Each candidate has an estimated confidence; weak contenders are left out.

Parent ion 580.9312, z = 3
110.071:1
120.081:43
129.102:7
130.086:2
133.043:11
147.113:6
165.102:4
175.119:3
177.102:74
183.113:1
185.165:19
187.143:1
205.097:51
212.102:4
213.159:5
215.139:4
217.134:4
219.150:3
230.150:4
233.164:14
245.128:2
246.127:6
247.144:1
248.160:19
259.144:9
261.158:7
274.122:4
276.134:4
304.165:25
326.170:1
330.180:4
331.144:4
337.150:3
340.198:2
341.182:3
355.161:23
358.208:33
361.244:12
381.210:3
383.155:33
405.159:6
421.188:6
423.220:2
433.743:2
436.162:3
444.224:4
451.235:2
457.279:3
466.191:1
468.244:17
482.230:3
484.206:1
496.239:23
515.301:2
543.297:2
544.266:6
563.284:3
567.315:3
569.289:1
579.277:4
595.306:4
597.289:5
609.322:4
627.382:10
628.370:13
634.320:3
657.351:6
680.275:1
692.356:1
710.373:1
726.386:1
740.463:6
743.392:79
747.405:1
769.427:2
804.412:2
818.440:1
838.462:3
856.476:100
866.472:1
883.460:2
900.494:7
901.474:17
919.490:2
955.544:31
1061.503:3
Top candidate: FQC[Carbamidomethyl]PFC[Carbamidomethyl]PFLTMHR (0.90)
Mods: carbamidomethylation on C3 and carbamidomethylation on C6
Elemental formula: C79H113N21O18S3
Precursor error: -1.0 ppm
Matched intensity: 12%
Cleavages seen: 8 of 12
Residues whose order the peaks leave open: F1-Q2, P4-F5, T10-H12
Identified fragments: {"Imm-H": 110.071, "Imm-F": 120.081, "Imm-C(cam)": 133.043, "y1": 175.119, "b2": 276.134, "b3": 436.162, "y7++": 451.235, "y4": 544.266, "y5": 657.351, "b5": 680.275, "y6": 804.412, "y7-H2O": 883.460, "y7": 901.474, "y8": 1061.503}

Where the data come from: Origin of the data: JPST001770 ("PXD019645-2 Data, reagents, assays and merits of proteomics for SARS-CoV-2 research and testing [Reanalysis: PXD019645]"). Protease: trypsin. MS instrument: Orbitrap Fusion Lumos.